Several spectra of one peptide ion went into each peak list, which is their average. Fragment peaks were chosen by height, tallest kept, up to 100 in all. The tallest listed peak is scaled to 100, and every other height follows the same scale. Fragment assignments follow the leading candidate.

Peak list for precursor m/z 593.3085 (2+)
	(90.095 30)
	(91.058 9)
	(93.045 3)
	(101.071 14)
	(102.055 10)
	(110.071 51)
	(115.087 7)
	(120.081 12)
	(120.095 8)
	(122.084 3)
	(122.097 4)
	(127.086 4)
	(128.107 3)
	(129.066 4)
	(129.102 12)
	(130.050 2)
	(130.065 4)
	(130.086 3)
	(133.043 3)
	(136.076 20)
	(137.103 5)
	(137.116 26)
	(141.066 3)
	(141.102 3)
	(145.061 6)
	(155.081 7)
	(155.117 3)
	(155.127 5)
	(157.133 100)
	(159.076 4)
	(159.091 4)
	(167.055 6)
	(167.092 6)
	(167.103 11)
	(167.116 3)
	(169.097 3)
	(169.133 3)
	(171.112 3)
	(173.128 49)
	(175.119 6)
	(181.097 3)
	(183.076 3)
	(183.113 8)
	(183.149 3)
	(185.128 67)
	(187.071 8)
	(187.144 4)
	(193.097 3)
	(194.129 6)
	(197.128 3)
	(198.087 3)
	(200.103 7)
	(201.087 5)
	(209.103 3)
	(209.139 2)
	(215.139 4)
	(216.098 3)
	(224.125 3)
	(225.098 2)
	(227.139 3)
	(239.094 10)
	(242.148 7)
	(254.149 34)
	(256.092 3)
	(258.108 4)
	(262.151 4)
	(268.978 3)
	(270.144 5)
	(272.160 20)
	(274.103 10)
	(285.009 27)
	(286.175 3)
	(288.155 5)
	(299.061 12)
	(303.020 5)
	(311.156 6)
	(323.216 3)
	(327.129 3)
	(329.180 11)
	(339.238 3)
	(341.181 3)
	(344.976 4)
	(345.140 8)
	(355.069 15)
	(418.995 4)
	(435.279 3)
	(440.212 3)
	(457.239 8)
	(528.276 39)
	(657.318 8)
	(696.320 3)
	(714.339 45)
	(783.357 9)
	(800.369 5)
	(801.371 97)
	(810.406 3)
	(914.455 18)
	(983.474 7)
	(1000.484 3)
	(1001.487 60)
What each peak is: {"Q immonium": 101.071, "E immonium": 102.055, "internal SG": 145.061, "a2": 157.133, "internal GE-CO": 159.076, "b2-H2O": 167.116, "internal EA-H2O": 183.076, "b2": 185.128, "internal GE": 187.071, "internal QS-H2O": 198.087, "internal AQ": 200.103, "internal EA": 201.087, "internal QS": 216.098, "y2": 242.148, "b3-H2O": 254.149, "internal SGE-H2O": 256.092, "internal GEA": 258.108, "internal SLS-H2O": 270.144, "b3": 272.160, "internal SGE": 274.103, "internal SLS": 288.155, "y3": 329.180, "internal SGEA": 345.140, "y4-NH3": 440.212, "y4": 457.239, "y5": 528.276, "y6": 657.318, "y7": 714.339, "y8-H2O": 783.357, "y8": 801.371, "y9": 914.455, "b11-H2O": 983.474, "b11": 1001.487}
Matches: {"AISLSGEAQSGR(+10)": 0.99}
Modifications: a heavy SILAC label on R12 | Formula: C41[13C]6H82N12[15N]4O19 | Calculated monoisotopic mass: 1184.6025 Da | Cleavages seen: 10 of 11 | Protein's organism: Escherichia coli

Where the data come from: Origin (species): Escherichia coli. Fragmentation mode: HCD.